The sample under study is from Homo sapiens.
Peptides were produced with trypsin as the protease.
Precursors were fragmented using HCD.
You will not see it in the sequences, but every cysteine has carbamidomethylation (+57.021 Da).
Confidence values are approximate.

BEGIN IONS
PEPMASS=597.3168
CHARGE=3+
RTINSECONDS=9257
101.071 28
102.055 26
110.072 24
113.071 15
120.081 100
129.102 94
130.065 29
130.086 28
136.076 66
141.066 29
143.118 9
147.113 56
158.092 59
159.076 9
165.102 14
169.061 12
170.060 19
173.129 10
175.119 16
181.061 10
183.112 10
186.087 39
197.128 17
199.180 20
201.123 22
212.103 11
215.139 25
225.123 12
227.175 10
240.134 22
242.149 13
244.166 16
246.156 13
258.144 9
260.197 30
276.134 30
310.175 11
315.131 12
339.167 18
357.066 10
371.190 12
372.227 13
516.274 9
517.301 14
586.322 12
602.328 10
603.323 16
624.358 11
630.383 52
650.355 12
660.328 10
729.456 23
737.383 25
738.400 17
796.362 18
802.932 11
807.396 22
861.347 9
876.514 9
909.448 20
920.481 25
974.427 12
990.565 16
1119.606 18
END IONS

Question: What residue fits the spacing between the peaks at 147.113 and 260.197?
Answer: For a gap of 113.084, the match is leucine or isoleucine (L/I), with residue mass 113.084.

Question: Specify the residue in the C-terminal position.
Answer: Lysine, symbol K.

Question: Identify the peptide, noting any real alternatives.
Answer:
* NAEVEKENFVIQELK | very strong, 99%

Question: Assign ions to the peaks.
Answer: 147.11 y1 +K | 260.20 y2 +L | 517.30 y4 +QE | 630.38 y5 +I | 729.46 y6 +V | 876.51 y7 +F | 990.57 y8 +N | 1119.61 y9 +E | 624.36 y10^2 +K | 738.40 y12^2 +VE | 802.93 y13^2 +E | 186.09 b2 +NA | 315.13 b3 +E | 129.10 y1-18 | 130.09 y1-17 | 169.06 b2-17 | 158.09 a2 | 101.07 imm Q | 102.06 imm E | 120.08 imm F

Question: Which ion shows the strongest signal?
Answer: m/z 120.081 = imm F; the immonium ion of phenylalanine.

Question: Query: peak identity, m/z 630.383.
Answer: The peak at m/z 630.383 is assigned to y5, which represents the last 5 residues (IQELK), charge 1+.